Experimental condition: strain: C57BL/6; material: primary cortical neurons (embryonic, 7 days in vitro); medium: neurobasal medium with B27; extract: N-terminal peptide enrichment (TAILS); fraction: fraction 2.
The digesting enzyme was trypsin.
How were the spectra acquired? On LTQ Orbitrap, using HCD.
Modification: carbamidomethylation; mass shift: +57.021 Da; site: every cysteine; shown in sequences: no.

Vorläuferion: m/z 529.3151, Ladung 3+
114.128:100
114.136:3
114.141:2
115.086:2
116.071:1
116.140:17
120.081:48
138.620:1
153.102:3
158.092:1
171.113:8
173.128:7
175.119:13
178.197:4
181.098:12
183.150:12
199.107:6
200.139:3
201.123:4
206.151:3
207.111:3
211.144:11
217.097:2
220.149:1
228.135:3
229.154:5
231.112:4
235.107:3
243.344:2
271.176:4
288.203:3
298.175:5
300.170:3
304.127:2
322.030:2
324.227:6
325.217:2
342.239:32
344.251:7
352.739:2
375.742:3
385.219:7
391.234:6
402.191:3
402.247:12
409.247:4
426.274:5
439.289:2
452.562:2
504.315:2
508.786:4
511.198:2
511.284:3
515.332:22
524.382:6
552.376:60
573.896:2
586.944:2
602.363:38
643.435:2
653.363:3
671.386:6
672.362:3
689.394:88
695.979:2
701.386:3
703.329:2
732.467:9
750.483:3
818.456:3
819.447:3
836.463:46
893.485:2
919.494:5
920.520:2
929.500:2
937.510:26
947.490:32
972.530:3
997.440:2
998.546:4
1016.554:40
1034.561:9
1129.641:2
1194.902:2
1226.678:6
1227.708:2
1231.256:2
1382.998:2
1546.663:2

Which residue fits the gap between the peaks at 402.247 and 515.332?
The residue mass of leucine or isoleucine (L/I) is 113.084, which matches the gap of 113.085.

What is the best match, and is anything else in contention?
1. (+28.03)-ISLPLPTFSSLNLR: high, 90%

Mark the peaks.
y1 (175.119) | y2 (288.203) | y3 (402.247) | y4 (515.332) | y5 (602.363) | y6 (689.394) | y7 (836.463) | y8 (937.510) | y9 (1034.561) | b2 (229.154) | b3 (342.239) | b4 (439.289) | b5 (552.376) | b7 (750.483) | y1-NH3 (158.092) | y2-NH3 (271.176) | y3-NH3 (385.219) | y6-H2O (671.386) | y6-NH3 (672.362) | y7-H2O (818.456) | y8-H2O (919.494) | y9-H2O (1016.554) | y10-H2O (1129.641) | b2-H2O (211.144) | b3-H2O (324.227) | b7-H2O (732.467) | a1 (114.128) | a5 (524.382) | PT-CO internal (171.113) | SL-CO internal (173.128) | PT-H2O internal (181.098) | PT internal (199.107) | LN-CO internal (200.139) | SL internal (201.123) | FS-CO internal (207.111) | FS-H2O internal (217.097) | LN internal (228.135) | FS internal (235.107) | SLP internal (298.175) | PLPT internal (409.247) | imm. F (120.081)

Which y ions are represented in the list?
y1, y2, y3, y4, y5, y6, y7, y8 and y9.

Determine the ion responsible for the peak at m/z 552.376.
What appears at m/z 552.376 is b5, namely the first 5 residues (ISLPL), charge 1+.

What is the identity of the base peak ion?
The identity of the m/z 114.128 peak is a1: the first residue (I), charge 1+, minus CO.